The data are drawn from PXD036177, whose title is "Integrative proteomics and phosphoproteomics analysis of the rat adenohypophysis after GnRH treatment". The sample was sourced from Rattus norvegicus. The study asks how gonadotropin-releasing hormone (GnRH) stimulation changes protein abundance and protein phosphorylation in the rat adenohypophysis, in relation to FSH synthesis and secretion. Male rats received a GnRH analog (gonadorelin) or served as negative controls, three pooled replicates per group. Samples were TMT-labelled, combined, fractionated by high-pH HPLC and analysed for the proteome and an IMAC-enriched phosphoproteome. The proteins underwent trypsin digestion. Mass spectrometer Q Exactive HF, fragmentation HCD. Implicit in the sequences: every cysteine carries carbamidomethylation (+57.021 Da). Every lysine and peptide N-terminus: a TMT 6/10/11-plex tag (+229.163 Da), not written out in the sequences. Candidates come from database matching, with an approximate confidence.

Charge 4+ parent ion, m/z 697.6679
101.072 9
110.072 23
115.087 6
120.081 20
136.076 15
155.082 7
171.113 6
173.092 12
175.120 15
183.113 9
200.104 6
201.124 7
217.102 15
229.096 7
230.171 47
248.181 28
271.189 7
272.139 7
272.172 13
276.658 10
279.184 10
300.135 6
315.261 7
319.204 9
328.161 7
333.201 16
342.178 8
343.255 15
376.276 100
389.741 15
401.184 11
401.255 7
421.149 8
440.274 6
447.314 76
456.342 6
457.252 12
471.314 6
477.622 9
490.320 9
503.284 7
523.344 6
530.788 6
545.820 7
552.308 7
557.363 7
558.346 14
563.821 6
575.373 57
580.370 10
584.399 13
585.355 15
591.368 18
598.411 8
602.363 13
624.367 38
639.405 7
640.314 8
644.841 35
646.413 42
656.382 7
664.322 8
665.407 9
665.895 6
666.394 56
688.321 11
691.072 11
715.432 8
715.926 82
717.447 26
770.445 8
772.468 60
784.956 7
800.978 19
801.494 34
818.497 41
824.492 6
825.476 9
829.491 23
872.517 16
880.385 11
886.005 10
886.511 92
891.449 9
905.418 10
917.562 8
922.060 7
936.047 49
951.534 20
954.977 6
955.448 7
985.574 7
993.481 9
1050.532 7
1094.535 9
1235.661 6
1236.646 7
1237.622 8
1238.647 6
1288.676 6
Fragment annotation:
imm Q 101.072
imm Y 136.076
int(TA-H2O) 155.082
int(IG) 171.113
int(TA) 173.092
int(VT-H2O) 183.113
int(AQ) 200.104
int(VT) 201.124
int(GGN) 229.096
tag ion 230.171
int(GGNV) 328.161
int(IGGN) 342.178
y1 376.276
b3++ 440.274
y2 447.314
b5++ 545.820
y3-H2O 557.363
y3-NH3 558.346
y3 575.373
b6++ 602.363
y4 646.413
b7++ 666.394
b8++ 715.926
y5 717.447
b9++ 772.468
b10++ 800.978
y6 818.497
b11++ 829.491
b12++ 886.511
y7 917.562
b13++ 936.047
b14++ 985.574
Putative IDs:
1. EKYPNLQVIGGNVVTAAQAK: 98%
Modifications: only the fixed ones
Formula: C117[13C]12H214N29[15N]3O35
Theoretical neutral mass: 2786.6263 Da
Explained intensity: 55%
Bond coverage: 16 of 19
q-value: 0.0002
Organism: Rattus norvegicus